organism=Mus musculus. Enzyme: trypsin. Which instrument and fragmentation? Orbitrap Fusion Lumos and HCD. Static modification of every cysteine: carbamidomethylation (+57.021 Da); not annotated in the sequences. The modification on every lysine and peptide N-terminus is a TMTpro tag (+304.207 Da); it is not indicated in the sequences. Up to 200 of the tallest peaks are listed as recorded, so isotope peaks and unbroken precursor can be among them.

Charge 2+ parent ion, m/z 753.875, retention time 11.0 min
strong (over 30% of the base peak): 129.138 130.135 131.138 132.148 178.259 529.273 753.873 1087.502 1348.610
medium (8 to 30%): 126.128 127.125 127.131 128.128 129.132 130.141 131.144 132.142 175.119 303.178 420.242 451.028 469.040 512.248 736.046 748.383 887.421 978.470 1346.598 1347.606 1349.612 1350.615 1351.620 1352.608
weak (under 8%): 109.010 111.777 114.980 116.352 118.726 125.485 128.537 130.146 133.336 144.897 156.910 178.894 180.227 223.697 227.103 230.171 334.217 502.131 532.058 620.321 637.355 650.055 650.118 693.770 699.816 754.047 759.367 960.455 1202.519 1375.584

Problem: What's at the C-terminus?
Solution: The residue is arginine (R).

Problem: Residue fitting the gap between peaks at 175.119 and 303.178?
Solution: Gap of 128.059 observed, consistent with residue mass 128.059 for glutamine (Q).

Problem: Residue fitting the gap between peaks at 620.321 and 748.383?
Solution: The peaks are 128.062 apart, matching glutamine (Q) with residue mass 128.059.

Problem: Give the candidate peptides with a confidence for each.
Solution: DAEQTEPEQR
Estimated probability: 99%

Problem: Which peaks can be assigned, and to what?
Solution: 175.119 y1, 303.178 y2, 529.273 y4, 759.367 y6, 887.421 y7, 1087.502 y9, 420.242 b1, 620.321 b3, 748.383 b4, 978.470 b6, 512.248 y4-NH3, 960.455 b6-H2O, 753.873 precursor 2+, 227.103 EP internal, 126.128 reporter ion, 127.125 reporter ion, 127.131 reporter ion, 128.128 reporter ion, 129.132 reporter ion, 129.138 reporter ion, 130.135 reporter ion, 130.141 reporter ion, 130.146 reporter ion, 131.138 reporter ion, 131.144 reporter ion, 132.142 reporter ion, 132.148 reporter ion

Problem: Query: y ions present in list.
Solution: y1, y2, y4, y6, y7 and y9.

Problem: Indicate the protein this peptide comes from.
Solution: Microtubule-associated protein 1A (Map1a, Q9QYR6), residues 1916 to 1925.

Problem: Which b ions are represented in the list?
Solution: b1, b3, b4 and b6.